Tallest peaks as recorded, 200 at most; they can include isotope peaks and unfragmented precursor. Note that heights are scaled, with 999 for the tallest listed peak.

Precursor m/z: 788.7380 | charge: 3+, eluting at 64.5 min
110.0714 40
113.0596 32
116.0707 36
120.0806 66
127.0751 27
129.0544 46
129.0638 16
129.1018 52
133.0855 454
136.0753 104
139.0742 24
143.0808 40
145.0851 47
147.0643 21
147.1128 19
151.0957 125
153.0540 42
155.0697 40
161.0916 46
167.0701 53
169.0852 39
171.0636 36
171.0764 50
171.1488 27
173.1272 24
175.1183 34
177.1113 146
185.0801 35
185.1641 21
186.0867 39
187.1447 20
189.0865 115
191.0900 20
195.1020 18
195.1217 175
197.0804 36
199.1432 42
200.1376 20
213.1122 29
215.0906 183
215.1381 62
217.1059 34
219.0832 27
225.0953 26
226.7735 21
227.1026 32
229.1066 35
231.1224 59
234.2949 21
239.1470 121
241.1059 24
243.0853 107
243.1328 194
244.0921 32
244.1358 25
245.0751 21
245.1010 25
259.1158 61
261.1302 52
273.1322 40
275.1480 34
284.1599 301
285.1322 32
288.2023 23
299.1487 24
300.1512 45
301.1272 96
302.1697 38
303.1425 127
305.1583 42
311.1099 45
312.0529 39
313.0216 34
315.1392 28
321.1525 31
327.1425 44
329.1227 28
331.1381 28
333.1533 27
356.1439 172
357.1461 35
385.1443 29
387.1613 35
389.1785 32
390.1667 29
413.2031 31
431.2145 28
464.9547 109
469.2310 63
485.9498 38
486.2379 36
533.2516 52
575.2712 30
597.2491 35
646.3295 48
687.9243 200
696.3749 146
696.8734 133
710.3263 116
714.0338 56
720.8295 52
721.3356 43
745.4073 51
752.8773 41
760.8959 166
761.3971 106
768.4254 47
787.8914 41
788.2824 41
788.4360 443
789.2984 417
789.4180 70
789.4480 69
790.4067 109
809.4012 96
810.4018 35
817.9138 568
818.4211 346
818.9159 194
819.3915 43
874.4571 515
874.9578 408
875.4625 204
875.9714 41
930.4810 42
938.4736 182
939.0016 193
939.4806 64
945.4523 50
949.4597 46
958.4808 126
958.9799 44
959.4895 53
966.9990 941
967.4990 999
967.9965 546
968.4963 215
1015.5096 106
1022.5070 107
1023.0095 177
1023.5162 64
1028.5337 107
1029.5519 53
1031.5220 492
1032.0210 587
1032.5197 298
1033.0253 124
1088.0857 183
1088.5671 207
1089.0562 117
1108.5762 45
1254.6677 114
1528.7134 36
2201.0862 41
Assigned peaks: 120.0806 imm F, 161.0916 a2, 171.0764 b2-H2O, 175.1183 y1, 186.0867 int. GQ, 187.1447 int. TL-CO, 189.0865 b2, 215.1381 int. TL, 243.1328 int. LE, 244.0921 int. NE, 244.1358 int. LE+i, 284.1599 b3-H2O, 302.1697 b3, 413.2031 b4-H2O, 431.2145 b4, 696.3749 y12²⁺, 696.8734 y12²⁺+i, 760.8959 y13²⁺, 761.3971 y13²⁺+i, 809.4012 y14-NH3²⁺, 817.9138 y14²⁺, 818.4211 y14²⁺+i, 818.9159 y14²⁺+2i, 874.4571 y15²⁺, 874.9578 y15²⁺+i, 875.4625 y15²⁺+2i, 875.9714 y15²⁺+3i, 958.4808 y17-NH3²⁺, 958.9799 y17-NH3²⁺+i, 959.4895 y17-NH3²⁺+2i, 966.9990 y17²⁺, 967.4990 y17²⁺+i, 967.9965 y17²⁺+2i, 968.4963 y17²⁺+3i, 1022.5070 y18-H2O²⁺, 1023.0095 y18-NH3²⁺, 1023.5162 y18-NH3²⁺+i, 1031.5220 y18²⁺, 1032.0210 y18²⁺+i, 1032.5197 y18²⁺+2i, 1033.0253 y18²⁺+3i
Ranking:
* STLEGQLNESMFLLSSRPTPR via the M+1 peak, fairly high
Chemical formula: C101H167N29O34S
Calculated monoisotopic mass: 2362.1951 Da
Share of listed intensity explained: 53%
Backbone bonds with an ion: 8 of 20
Source protein: Serine/threonine-protein kinase ULK4 (ULK4, Q96C45)
Position in protein: 348-368
Protein's organism: Homo sapiens
Order not shown by the fragments: S1-T2, G5-Q6, S10-P20

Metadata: This one is from Homo sapiens. Peptides were generated by digestion with trypsin. The peptide ions were fragmented by HCD.